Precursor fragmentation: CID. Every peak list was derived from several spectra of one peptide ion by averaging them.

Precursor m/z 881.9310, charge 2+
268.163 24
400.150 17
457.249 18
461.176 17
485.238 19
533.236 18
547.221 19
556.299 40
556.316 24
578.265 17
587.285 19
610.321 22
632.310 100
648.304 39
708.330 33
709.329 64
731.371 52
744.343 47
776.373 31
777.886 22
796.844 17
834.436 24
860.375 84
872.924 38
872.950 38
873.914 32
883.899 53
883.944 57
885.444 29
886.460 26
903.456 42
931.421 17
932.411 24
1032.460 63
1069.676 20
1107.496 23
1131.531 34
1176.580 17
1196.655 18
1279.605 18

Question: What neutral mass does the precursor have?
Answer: 1761.847 Da, where the mass equals 2 times (m/z − 1.00728).

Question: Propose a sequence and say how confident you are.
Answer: LYAHFVTAPN(+0.98)AEWSR (very strong)

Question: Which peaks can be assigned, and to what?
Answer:
y5	648.30
y7	860.38
y8	931.42
y9	1032.46
y10	1131.53
y12²⁺	708.33
b4	485.24
b5	632.31
b6	731.37
b8	903.46
b8-H2O	885.44
a4	457.25
precursor-H2O²⁺	872.92
b8-H2O iso1	886.46

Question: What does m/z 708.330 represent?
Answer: Identity of m/z 708.330: y12²⁺ - the last 12 residues (HFVTAPNAEWSR), charge 2+.

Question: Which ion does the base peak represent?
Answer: You are looking at b5 at m/z 632.310, which corresponds to the first 5 residues (LYAHF), charge 1+.